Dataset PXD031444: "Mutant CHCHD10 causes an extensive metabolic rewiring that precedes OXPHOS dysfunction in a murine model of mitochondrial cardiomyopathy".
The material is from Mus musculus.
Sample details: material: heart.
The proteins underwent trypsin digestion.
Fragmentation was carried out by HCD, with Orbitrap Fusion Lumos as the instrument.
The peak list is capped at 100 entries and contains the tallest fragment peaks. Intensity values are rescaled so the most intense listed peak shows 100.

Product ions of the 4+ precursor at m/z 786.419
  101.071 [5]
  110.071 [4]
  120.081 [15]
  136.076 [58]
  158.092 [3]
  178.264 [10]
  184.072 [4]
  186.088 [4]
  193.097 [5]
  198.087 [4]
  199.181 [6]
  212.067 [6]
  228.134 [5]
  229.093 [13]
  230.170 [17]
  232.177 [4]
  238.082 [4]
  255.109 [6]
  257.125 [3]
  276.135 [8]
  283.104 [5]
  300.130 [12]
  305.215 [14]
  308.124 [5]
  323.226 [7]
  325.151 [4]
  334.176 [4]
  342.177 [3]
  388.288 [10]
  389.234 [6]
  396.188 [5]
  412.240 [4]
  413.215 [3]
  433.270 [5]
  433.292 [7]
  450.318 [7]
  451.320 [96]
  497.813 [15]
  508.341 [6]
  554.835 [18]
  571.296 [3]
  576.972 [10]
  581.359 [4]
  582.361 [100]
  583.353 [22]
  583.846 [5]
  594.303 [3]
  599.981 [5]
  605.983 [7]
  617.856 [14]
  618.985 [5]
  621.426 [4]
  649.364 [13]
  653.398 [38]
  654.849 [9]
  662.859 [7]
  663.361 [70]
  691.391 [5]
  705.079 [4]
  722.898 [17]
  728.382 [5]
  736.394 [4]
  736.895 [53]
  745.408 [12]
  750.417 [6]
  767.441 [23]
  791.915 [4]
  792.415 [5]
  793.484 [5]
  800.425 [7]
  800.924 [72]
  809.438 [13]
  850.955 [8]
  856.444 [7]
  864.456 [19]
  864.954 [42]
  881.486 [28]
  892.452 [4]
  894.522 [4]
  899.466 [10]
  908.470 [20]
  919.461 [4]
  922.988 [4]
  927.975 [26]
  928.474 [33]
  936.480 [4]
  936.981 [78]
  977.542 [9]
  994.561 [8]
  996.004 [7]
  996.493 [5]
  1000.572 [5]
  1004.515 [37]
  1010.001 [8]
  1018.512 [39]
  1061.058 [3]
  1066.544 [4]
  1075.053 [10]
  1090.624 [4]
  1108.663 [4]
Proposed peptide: [TMTpro]-QK[TMTpro]ENGC[Carbamidomethyl]FQQSGYLLNNAMK[TMTpro]
Confidence: 99%
Modifications: a TMTpro tag on the N-terminus, a TMTpro tag on K2, carbamidomethylation on C6 and a TMTpro tag on K19
Chemical formula: C118[13C]21H223N31[15N]6O40S2
Explained intensity: 73%
Backbone bonds with an ion: 17 of 18
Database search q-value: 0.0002
Protein: Pregnancy zone protein (Pzp, Q61838)
Observed mass: 3141.647 Da
Stretches of unproven order: G5-C6
Labelled peaks: 451.320: y1 | 582.361: y2 | 653.398: y3 | 767.441: y4 | 881.486: y5 | 994.561: y6 | 433.270: b1 | 433.292: b2^2 | 497.813: b3^2 | 1108.663: b4 | 554.835: b4^2 | 663.361: b6^2 | 736.895: b7^2 | 800.924: b8^2 | 864.954: b9^2 | 908.470: b10^2 | 936.981: b11^2 | 1018.512: b12^2 | 1075.053: b13^2 | 750.417: y4-NH3 | 864.456: y5-NH3 | 977.542: y6-NH3 | 1090.624: y7-NH3 | 654.849: b6-NH3^2 | 728.382: b7-NH3^2 | 791.915: b8-H2O^2 | 792.415: b8-NH3^2 | 856.444: b9-NH3^2 | 899.466: b10-H2O^2 | 927.975: b11-H2O^2 | 928.474: b11-NH3^2 | 1010.001: b12-NH3^2 | 1066.544: b13-NH3^2 | 158.092: int(NA-CO) | 186.088: int(NA) | 228.134: int(LN) | 229.093: int(NN) | 257.125: int(QQ) | 276.135: int(FQ) | 300.130: int(NNA) | 308.124: int(SGY) | 334.176: int(GYL) | 342.177: int(LNN) | 413.215: int(LNNA) | 101.071: imm. Q | 120.081: imm. F | 136.076: imm. Y | 305.215: cleaved tag